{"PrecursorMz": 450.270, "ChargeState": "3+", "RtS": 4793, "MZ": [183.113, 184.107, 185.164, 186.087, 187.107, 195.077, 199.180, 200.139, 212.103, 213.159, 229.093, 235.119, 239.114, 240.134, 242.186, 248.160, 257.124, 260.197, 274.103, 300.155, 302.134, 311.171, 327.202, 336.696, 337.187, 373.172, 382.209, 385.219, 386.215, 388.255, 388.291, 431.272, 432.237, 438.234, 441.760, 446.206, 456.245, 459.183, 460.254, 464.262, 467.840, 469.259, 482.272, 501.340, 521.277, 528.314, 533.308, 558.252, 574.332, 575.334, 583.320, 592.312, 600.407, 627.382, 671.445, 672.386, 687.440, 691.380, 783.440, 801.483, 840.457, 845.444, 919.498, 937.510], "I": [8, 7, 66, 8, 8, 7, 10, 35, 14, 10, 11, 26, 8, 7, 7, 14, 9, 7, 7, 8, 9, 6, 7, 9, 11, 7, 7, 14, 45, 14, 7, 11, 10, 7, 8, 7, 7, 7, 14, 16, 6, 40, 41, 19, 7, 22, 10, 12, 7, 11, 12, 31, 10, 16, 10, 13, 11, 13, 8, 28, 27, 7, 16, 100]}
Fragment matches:
  184.107 y3-H2O++
  185.164 a2+
  200.139 internal-AK
  213.159 b2+
  235.119 internal-PH
  239.114 internal-HT
  248.160 y2+
  327.202 b7++
  385.219 y3+
  456.245 internal-PGSIT
  460.254 y9-H2O++
  464.262 y4-H2O+
  469.259 y9++
  482.272 y4+
  533.308 y10++
  583.320 y5+
  783.440 y7+
  840.457 y8+
  919.498 y9-H2O+
  937.510 y9+
Possible sequences: {"VIAKPGSITPHTK": "confident, 99%"}
Modified residues: none; Molecular formula: C61H105N17O17; Calculated monoisotopic mass: 1347.7874 Da; Bond coverage: 10 of 12; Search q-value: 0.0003; Species: Chlorobaculum tepidum; Cleavage: one end was not made by the enzyme; Residues the ladder does not order: V1-I2, T12-K13

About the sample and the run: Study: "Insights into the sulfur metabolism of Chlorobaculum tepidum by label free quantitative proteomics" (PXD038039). The sample analysed here came from Chlorobaculum tepidum TLS. Sample details: material: whole cell lysate; time: 40 hours post incubation. The peptides come from proteins digested with trypsin. Precursors were fragmented using HCD.